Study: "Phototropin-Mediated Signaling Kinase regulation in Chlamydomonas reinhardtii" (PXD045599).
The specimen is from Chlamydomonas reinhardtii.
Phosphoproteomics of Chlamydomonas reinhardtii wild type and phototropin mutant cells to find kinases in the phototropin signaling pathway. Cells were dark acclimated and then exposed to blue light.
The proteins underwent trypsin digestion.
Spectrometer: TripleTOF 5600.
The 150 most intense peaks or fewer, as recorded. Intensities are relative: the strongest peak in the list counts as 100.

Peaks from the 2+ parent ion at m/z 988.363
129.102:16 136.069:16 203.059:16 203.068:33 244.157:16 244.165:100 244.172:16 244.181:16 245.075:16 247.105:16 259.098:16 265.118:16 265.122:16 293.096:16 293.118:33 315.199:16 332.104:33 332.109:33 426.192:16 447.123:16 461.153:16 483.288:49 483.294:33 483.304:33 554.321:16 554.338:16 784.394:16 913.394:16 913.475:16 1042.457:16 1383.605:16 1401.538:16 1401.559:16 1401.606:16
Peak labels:
244.165	y2 +PK
315.199	y3 +A
483.294	y5 +PA
554.321	y6 +A
784.394	y8 +DD
1042.457	y10 +EE
1401.559	y13 +EDD
203.068	b2 +SD
332.109	b3 +E
129.102	y1-H2O
Top hit: SDEY(+79.97)EDDEEDDAPAAPK (98%)
Intensity explained: 38%
Cleavages seen: 9 of 16
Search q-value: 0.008
From protein: Protein disulfide-isomerase (PDI, O48949)
Residues: 29-45
Neutral mass: 1974.711 Da
Peptide ends: one end was not made by the enzyme